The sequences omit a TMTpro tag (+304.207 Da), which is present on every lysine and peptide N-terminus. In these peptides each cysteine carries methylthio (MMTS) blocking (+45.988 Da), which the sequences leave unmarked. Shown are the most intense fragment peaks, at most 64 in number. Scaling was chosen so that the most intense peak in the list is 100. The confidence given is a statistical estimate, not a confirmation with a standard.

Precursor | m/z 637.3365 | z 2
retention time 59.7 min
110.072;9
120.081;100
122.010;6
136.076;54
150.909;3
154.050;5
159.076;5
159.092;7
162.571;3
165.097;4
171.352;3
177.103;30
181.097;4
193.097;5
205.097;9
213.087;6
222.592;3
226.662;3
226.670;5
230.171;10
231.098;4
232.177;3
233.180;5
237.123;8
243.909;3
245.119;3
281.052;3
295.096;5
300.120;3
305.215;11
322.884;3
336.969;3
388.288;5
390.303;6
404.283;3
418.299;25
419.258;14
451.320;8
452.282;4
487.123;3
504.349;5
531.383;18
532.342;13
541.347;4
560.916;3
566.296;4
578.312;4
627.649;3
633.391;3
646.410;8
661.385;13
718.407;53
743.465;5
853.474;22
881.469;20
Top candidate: NLEGYVGFA - 98%
Modified residues: only the fixed ones
Monoisotopic mass: 1272.6675 Da
Error: -7.1 ppm
Intensity explained: 62%
Backbone bonds with an ion: 6 of 8
Protein: Septin-7 (SEPTIN7, Q16181)
Residues: 26-34
Species: Homo sapiens
Neutral mass: 1272.658 Da
Termini: one end was not made by the enzyme
Order taken from the database: V6-G7, F8-A9
Matched peaks: 120.081 -> immonium F, 136.076 -> immonium Y, 177.103 -> int GF-CO, 205.097 -> int GF, 237.123 -> y2, 305.215 -> cleaved tag, 419.258 -> b1, 504.349 -> a2, 532.342 -> b2, 633.391 -> a3, 661.385 -> b3, 718.407 -> b4, 853.474 -> a5, 881.469 -> b5

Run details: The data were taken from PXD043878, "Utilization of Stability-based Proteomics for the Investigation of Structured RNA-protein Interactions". Organism: Homo sapiens. Experimental condition: strain: LNCaP; material: nuclear lysate. Enzymatic digestion was performed using trypsin. The instrument in this experiment was Orbitrap Exploris 480; ions were fragmented by HCD.